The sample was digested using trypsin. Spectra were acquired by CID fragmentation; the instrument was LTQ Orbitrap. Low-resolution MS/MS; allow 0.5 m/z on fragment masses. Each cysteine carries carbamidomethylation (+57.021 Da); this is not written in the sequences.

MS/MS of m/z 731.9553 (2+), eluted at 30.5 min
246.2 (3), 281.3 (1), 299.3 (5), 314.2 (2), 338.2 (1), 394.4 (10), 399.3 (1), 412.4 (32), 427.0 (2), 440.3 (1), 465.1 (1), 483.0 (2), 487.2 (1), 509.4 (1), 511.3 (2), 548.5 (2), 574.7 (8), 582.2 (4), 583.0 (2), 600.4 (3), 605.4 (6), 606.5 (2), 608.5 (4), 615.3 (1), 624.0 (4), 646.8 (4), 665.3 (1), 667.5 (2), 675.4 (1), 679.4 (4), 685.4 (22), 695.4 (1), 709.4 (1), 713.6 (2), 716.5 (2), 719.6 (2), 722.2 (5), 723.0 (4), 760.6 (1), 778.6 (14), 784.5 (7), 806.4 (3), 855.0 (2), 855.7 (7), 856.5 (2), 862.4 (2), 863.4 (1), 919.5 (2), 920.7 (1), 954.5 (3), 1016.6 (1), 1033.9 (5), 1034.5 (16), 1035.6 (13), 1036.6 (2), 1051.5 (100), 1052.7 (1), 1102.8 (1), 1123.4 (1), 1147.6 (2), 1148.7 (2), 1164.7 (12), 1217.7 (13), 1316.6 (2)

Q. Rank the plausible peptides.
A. IGKLPVAVPAGVDVK
Confidence in the match: near certain

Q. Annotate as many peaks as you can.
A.
- y11, 1051.5
- b4, 412.4
- y7, 685.4
- y11-NH3, 1034.5
- b8, 778.6
- b13, 1217.7
- y11-NH3 M+1, 1035.6
- y12, 1164.7
- b4-H2O, 394.4
- y8, 784.5
- b3, 299.3
- b7, 679.4
- b6, 608.5
- y13++, 646.8
- y2, 246.2
- y10, 954.5
- y11 M+1, 1052.7

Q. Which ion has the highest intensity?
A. The ion y11 accounts for m/z 1051.5: the last 11 residues (PVAVPAGVDVK), charge 1+.

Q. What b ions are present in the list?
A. b3, b4, b6, b7, b8 and b13.

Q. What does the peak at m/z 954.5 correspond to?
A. m/z 954.5 is identified as y10, representing the last 10 residues (VAVPAGVDVK), charge 1+.

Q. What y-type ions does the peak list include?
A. y2, y7, y8, y10, y11, y12 and y13.